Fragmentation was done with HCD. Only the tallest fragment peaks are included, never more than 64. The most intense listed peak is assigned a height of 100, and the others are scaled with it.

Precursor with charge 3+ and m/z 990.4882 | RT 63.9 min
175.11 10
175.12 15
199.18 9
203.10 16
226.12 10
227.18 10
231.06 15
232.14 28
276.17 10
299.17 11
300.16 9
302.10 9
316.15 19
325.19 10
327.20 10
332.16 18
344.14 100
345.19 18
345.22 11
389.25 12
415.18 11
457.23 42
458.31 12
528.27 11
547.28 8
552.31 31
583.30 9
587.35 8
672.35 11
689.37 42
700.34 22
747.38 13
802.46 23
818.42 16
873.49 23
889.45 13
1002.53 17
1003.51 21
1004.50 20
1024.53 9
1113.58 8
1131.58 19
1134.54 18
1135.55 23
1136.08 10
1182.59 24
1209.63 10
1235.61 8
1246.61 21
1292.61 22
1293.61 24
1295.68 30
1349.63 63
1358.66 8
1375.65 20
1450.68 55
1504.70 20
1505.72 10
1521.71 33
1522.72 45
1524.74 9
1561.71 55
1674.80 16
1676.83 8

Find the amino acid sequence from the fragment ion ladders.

Neutral mass 2968.443 Da (precursor m/z 990.4882, 3+).

y ions in order from the C-terminus, measured from water plus a proton (19.018):
y1 175.12: +156.10 = R
y2 276.17: +101.05 = T
y3 389.25: +113.08 = L/I
y4 552.31: +163.06 = Y
y5 689.37: +137.06 = H
y6 802.46: +113.09 = L/I
y7 873.49: +71.03 = A
y8 1002.53: +129.04 = E
y9 1131.58: +129.05 = E
y10 1246.61: +115.03 = D
y11 1375.65: +129.04 = E
y12 1504.70: +129.05 = E
y13 1561.71: +57.01 = G
y14 1674.80: +113.09 = L/I
The whole peptide (MH+) lies 1294.65 above the last y ion, matching an unassigned stretch

b ions: N-terminus first, starting mass one proton (1.007):
b2 203.10: +202.09 = a gap that may be A + M, or T + T (this step gives no order)
b 700.34: +497.24 = an unassigned stretch
b 1024.53: +324.19 = an unassigned stretch
b 1182.59: +158.06 = a gap that may be A + S, or G + T (this step gives no order)
b 1295.68: +113.09 = L/I

These singly charged ions give only part of the sequence: [202.09][497.24][324.19][158.06]LLGEEDEEALHYLTR. Each L may be isoleucine.

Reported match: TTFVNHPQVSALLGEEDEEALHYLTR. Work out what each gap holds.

TT accounts for the 202.09 gap (calc. 202.095).
FVNH accounts for the 497.24 gap (calc. 497.239).
PQV accounts for the 324.19 gap (calc. 324.180).
SA accounts for the 158.06 gap (calc. 158.069).
Peptide mass: 2968.457 Da (calculated).

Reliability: 0.90
Interpreted peaks: 175.11 is a2 | 175.12 is y1 | 199.18 is internal LL-CO | 203.10 is b2 | 226.12 is internal PQ | 227.18 is internal LL | 276.17 is y2 | 300.16 is internal LGE | 325.19 is internal PQV | 332.16 is b3-H2O | 345.19 is y5++ | 389.25 is y3 | 547.28 is b10-H2O++ | 552.31 is y4 | 672.35 is y5-NH3 | 689.37 is y5 | 700.34 is b6 | 802.46 is y6 | 873.49 is y7 | 1002.53 is y8 | 1024.53 is b9 | 1113.58 is y9-H2O | 1131.58 is y9 | 1182.59 is b11 | 1246.61 is y10 | 1295.68 is b12 | 1375.65 is y11 | 1504.70 is y12 | 1561.71 is y13 | 1674.80 is y14